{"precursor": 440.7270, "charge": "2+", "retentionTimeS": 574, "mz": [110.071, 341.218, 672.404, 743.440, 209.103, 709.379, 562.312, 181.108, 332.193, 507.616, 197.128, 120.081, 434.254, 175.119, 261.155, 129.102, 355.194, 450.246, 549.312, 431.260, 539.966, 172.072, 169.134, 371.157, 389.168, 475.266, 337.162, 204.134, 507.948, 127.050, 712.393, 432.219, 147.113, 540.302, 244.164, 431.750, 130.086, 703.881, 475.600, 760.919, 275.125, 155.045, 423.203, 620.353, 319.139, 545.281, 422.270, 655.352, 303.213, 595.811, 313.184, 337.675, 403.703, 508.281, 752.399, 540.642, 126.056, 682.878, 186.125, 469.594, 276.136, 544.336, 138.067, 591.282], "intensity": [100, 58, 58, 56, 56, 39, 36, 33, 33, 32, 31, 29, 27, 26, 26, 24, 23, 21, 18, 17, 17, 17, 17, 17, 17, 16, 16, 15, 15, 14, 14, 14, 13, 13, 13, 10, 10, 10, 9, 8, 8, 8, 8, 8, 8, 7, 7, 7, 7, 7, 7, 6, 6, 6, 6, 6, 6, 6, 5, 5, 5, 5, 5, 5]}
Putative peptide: GNFQMKR [high, 99%]
Mods: none; Monoisotopic mass: 879.4385 Da; Mass error: +1.1 ppm; Bonds covered: 5 of 6; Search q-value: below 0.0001; From protein: Serine/threonine protein kinase (Amuc_0078, B2ULD4); Residues: 473-479; Organism: Akkermansia muciniphila; Precursor neutral mass: 879.439 Da; Residues whose order the peaks leave open: G1-N2
Peak identities: 120.081: imm. F; 155.045: b2-NH3; 172.072: b2; 175.119: y1; 303.213: y2; 319.139: b3; 355.194: y5^2+; 403.703: y6-NH3^2+; 434.254: y3; 545.281: y4-NH3; 562.312: y4; 709.379: y5

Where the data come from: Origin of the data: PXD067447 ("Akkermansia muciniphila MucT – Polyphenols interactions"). The specimen is from Akkermansia muciniphila ATCC BAA-835. Experimental condition: strain: MucT (ATCC BAA-835); material: cells; medium: basal medium; treatment: vehicle control; time: 21 h. Proteins were subjected to digestion with trypsin. The peptide ions were fragmented by HCD; the mass spectrometer was Orbitrap Exploris 480.